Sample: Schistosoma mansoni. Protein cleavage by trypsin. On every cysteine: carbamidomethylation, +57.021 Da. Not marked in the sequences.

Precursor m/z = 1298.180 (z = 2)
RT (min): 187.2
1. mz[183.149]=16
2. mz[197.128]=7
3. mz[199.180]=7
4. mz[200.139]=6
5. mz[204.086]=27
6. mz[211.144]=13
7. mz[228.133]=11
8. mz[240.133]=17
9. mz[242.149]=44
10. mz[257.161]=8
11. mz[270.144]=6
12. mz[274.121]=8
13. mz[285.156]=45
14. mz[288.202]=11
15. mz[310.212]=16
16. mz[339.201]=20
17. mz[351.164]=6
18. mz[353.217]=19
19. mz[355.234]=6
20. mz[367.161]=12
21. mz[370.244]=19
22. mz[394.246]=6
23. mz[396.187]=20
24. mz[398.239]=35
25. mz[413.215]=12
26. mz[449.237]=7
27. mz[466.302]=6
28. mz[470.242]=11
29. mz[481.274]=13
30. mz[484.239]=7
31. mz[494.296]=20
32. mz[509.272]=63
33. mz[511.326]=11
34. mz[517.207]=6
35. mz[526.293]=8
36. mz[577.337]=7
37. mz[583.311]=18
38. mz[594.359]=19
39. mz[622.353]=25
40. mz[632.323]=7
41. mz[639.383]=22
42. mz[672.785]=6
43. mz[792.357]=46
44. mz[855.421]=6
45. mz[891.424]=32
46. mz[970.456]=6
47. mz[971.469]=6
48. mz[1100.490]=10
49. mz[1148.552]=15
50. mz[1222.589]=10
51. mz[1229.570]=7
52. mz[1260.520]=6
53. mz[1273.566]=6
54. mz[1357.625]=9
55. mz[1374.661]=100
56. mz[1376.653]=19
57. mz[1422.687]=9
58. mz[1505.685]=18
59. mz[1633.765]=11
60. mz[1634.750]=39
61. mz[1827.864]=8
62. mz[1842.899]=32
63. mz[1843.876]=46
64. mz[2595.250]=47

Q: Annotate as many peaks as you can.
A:
- 632.323: y5
- 792.357: y6 +C
- 891.424: y7 +V
- 1148.552: y10 +GTV
- 1374.661: y12 +PE
- 1505.685: y13 +M
- 1633.765: y15 +GA
- 1843.876: y17 +PI
- 242.149: b2 +LQ
- 355.234: b3 +I
- 526.293: b5 +GN
- 639.383: b6 +I
- 1357.625: y12-NH3
- 394.246: b4-H2O
- 509.272: b5-NH3
- 622.353: b6-NH3
- 285.156: int. IGN
- 339.201: int. PIGA
- 398.239: int. IGNI
- 413.215: int. QIGN
- 470.242: int. PIGAM
- 484.239: int. PEGTV
- 517.207: int. CNLE
- 583.311: int. PEGTVV

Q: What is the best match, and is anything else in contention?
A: LQIGNILPIGAMPEGTVVCNLEEK
Estimated probability: 0.99

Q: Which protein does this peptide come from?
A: Large ribosomal subunit protein uL2 (G4LY29), residues 96 to 119.

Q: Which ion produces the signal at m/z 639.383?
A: mz=639.383; ion=b6; description=the first 6 residues (LQIGNI), charge 1+